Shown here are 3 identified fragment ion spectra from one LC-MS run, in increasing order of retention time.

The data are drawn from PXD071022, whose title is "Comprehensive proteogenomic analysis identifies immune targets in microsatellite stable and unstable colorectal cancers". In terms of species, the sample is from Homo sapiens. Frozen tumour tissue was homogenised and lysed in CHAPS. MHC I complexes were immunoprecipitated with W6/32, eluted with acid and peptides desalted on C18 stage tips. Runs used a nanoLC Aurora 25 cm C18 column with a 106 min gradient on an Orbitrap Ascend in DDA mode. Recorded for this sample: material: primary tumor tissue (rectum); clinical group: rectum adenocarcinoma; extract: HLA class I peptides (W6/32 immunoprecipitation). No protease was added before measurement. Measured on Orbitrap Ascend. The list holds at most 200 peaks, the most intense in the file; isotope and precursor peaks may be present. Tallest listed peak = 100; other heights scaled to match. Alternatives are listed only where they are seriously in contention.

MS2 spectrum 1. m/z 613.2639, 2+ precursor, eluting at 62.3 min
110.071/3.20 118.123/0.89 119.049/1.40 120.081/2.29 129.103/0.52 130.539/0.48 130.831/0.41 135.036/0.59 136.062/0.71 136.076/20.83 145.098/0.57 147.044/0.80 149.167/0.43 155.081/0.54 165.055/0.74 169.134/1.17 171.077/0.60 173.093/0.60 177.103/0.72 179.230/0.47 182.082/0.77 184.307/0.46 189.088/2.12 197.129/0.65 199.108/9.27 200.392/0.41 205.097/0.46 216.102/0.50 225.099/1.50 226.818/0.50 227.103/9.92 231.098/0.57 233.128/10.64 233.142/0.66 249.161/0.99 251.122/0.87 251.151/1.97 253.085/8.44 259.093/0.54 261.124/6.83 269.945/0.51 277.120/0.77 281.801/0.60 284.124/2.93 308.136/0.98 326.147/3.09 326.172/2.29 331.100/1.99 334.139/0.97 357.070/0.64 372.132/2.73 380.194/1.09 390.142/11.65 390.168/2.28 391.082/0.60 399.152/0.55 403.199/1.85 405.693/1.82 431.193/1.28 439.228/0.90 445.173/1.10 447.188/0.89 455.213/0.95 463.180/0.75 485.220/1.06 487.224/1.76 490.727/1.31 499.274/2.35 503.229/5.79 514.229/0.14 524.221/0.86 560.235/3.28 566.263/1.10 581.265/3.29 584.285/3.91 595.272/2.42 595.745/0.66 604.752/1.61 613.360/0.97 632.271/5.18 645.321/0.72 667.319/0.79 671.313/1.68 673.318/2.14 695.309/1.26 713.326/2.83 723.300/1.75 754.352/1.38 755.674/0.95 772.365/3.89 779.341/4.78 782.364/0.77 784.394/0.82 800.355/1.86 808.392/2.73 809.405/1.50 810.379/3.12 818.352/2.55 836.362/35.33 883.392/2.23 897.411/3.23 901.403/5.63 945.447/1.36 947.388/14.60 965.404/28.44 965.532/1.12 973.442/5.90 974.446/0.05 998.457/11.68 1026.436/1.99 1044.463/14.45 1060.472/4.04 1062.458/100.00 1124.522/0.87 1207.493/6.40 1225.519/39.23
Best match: YPEGFEIHSM[Oxidation] [0.99]
Fragment assignments:
| m/z | ion |
|---|---|
| 110.07 | H immonium |
| 120.08 | F immonium |
| 136.08 | Y immonium |
| 177.10 | GF-CO internal |
| 189.09 | y2-CH4SO+ |
| 199.11 | PE-CO internal |
| 205.10 | GF internal |
| 225.10 | HS internal |
| 227.10 | PE internal |
| 233.13 | a2+ |
| 251.15 | IH internal |
| 253.09 | y2+ |
| 261.12 | b2+ |
| 277.12 | FE internal |
| 284.12 | PEG internal |
| 326.15 | y3-CH4SO+ |
| 334.14 | EGF internal |
| 372.13 | y3-H2O+ |
| 380.19 | EIH internal |
| 390.14 | y3+ |
| 390.17 | b3+ |
| 431.19 | PEGF internal |
| 439.23 | y4-CH4SO+ |
| 447.19 | b4+ |
| 463.18 | EGFE internal |
| 485.22 | y4-H2O+ |
| 487.22 | b8++ |
| 503.23 | y4+ |
| 560.24 | PEGFE internal |
| 581.27 | precursor-CH4SO++ |
| 604.75 | precursor-NH3++ |
| 632.27 | y5+ |
| 673.32 | PEGFEI internal |
| 695.31 | a6+ |
| 723.30 | b6+ |
| 772.37 | y7-CH4SO+ |
| 779.34 | y6+ |
| 818.35 | y7-H2O+ |
| 836.36 | y7+ |
| 901.40 | y8-CH4SO+ |
| 945.45 | a8+ |
| 947.39 | y8-H2O+ |
| 965.40 | y8+ |
| 973.44 | b8+ |
| 974.45 | b8+ 13C |
| 998.46 | y9-CH4SO+ |
| 1060.47 | b9+ |
| 1062.46 | y9+ |
| 1225.52 | precursor+ |

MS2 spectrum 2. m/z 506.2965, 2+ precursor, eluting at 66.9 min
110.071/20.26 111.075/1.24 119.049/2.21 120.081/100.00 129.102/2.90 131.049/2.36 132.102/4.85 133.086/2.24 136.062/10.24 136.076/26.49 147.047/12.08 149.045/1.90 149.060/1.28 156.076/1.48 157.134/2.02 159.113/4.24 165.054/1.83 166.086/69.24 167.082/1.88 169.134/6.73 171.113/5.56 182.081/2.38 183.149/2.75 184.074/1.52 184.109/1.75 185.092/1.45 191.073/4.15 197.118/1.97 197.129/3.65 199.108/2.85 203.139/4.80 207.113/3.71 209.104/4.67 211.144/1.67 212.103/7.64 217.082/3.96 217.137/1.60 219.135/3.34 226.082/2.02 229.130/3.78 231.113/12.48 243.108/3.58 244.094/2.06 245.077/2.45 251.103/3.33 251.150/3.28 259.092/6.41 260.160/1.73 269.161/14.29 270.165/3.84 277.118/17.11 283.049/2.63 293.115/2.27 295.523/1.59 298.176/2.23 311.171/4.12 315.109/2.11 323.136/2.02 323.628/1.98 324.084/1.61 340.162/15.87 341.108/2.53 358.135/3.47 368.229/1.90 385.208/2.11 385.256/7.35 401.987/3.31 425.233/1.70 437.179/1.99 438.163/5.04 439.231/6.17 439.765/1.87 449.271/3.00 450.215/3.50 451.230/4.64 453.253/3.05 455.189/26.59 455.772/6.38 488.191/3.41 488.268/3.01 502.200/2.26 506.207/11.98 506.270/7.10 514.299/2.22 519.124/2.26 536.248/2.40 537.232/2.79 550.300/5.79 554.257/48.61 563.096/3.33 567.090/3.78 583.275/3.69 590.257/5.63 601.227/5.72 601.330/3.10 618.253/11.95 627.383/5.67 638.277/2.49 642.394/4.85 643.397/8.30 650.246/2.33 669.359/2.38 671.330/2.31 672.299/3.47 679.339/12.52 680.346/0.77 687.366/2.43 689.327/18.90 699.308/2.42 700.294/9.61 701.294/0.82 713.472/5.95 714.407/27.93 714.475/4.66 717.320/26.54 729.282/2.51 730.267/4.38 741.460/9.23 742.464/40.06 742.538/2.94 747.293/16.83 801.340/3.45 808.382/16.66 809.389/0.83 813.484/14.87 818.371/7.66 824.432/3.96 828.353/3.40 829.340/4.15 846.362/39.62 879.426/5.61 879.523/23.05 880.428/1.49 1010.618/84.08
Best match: TPVSIEPRI [0.90]
Fragment assignments:
| m/z | ion |
|---|---|
| 132.10 | y1+ |
| 171.11 | a2+ |
| 199.11 | b2+ |
| 298.18 | b3+ |
| 368.23 | y3-NH3+ |
| 385.21 | b4+ |
| 385.26 | y3+ |
| 455.77 | y8++ |
| 514.30 | y4+ |
| 627.38 | y5+ |
| 813.48 | y7+ |
Another precursor seems to contribute: HALEVEEAL (2+), giving y2+ 203.14, b2+ 209.10, b4+ 451.23, b5+ 550.30, b6+ 679.34, b7+ 808.38, b8+ 879.43

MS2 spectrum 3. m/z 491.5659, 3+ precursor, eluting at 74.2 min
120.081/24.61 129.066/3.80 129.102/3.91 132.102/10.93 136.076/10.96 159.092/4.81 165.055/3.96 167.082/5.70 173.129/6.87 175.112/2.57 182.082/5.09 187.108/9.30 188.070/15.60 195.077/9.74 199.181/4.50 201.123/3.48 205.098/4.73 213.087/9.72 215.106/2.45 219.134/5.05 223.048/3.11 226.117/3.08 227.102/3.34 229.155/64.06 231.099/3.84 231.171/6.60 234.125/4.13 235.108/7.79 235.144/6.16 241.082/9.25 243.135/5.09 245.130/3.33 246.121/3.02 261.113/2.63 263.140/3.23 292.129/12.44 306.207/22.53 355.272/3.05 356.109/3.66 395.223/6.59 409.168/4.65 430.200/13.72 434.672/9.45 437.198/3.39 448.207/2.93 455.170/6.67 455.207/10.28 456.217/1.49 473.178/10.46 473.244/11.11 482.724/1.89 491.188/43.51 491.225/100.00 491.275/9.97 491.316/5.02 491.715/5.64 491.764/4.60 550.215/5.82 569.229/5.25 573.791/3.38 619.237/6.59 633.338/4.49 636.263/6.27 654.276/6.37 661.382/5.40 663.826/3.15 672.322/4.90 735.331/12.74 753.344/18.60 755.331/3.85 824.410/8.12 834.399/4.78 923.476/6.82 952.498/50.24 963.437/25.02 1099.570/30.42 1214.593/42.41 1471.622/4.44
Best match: EEDFYRGGKVSW [0.99]
Fragment assignments:
| m/z | ion |
|---|---|
| 120.08 | F immonium |
| 136.08 | Y immonium |
| 159.09 | W immonium |
| 205.10 | y1+ |
| 231.10 | a2+ |
| 241.08 | b2-H2O+ |
| 292.13 | y2+ |
| 356.11 | b3-H2O+ |
| 395.22 | y7++ |
| 633.34 | y6+ |
| 672.32 | y11++ |
| 952.50 | y8+ |
| 1099.57 | y9+ |
| 1214.59 | y10+ |